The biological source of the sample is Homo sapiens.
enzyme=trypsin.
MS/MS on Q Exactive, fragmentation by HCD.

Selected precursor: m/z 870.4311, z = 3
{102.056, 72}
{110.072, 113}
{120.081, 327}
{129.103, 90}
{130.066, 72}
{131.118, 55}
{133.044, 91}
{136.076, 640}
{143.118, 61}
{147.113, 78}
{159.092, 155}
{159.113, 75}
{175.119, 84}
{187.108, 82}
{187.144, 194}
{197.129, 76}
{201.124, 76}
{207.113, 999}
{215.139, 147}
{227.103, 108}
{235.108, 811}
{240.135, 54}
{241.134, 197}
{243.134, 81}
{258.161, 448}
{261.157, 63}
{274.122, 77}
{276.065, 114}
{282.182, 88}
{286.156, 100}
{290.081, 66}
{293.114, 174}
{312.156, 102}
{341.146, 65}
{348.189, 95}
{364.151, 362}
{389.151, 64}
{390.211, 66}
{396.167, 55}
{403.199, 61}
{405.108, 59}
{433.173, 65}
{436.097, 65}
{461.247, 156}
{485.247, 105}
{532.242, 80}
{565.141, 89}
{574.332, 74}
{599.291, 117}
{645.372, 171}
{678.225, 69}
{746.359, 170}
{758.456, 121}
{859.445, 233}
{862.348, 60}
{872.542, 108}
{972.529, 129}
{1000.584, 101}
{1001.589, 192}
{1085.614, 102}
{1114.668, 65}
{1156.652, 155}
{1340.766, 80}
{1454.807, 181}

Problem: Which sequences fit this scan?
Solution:
#1 AYELSVLC(cam)DC(cam)EIALIIFNHSNK, probability 0.99

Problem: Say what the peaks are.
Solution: [(207.113, "a2"), (235.108, "b2"), (136.076, "immonium Y"), (364.151, "b3"), (120.081, "immonium F"), (859.445, "y7"), (293.114, "internal YE"), (746.359, "y6"), (1156.652, "y10"), (215.139, "internal EL-CO"), (972.529, "y8"), (599.291, "y5"), (276.065, "internal C(cam)D"), (110.072, "immonium H"), (485.247, "y4"), (1085.614, "y9"), (348.189, "y3"), (133.044, "immonium C(cam)"), (129.103, "y1-H2O"), (565.141, "internal C(cam)DC(cam)E"), (187.108, "internal SV"), (243.134, "internal EL"), (147.113, "y1"), (274.122, "internal LC(cam)"), (201.124, "internal LS"), (159.113, "internal SV-CO"), (102.056, "immonium E"), (290.081, "internal C(cam)E"), (436.097, "internal C(cam)DC(cam)"), (389.151, "internal LC(cam)D"), (261.157, "y2"), (405.108, "internal DC(cam)E")]
Probable second peptide in the scan: WVGGPEIELIAIATGGR (2+), giving y1 175.119, b2 286.156, y4 390.211, y5 461.247, y6 574.332, y7 645.372, y8 758.456, y10 1000.584